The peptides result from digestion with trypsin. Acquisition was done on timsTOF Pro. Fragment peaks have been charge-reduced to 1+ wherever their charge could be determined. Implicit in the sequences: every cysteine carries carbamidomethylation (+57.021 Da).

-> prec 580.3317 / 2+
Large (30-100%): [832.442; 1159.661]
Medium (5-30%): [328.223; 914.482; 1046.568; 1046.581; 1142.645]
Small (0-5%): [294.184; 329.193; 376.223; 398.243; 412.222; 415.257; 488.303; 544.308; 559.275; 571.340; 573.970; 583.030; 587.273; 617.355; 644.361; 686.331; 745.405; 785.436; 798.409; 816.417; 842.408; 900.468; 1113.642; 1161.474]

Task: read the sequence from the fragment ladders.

The neutral mass is 1158.649 Da for the 2+ precursor at m/z 580.3317.

y series, reading in from the C-terminus, initial value water plus a proton (19.018):
y ion 488.303: +469.285 = a gap, not read here
y ion 617.355: +129.052 = E
y ion 745.405: +128.050 = Q
y ion 832.442: +87.037 = S
y ion 1046.568: +214.126 = a gap, perhaps L/I + T
Going from the last y ion to the whole peptide (MH+): 113.09 = L/I

Start at 1.007 (a proton) and follow the b series from the N-terminus:
b ion 328.223: +327.216 = a gap, not read here
b ion 415.257: +87.034 = S
b ion 785.436: +370.179 = a gap, not read here
b ion 914.482: +129.046 = E
Spacing between the final b ion and MH+ minus water: 227.16 = a gap, perhaps K + V

From b 785.436, y 488.303 and the neutral mass: 113.08 = L/I

The steps fix L{214.126}SQELE{227.16}, where a mass stands for residues that they leave open. Leu and Ile weigh the same, so both are written L.

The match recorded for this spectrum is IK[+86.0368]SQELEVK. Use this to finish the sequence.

214.126: K[+86.0368], 214.132 by calculation
227.16: VK, 227.163 by calculation
The whole peptide comes to 1158.650 Da, against 1158.649 measured.

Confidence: strong, 90%
Peak annotations:
m/z 1159.661: parent
m/z 832.442: y7
m/z 328.223: b2
m/z 914.482: b7
m/z 1046.568: y8
m/z 488.303: y4
m/z 745.405: y6
m/z 785.436: b6
m/z 559.275: internal K[+86.0368]SQE
m/z 415.257: b3
m/z 617.355: y5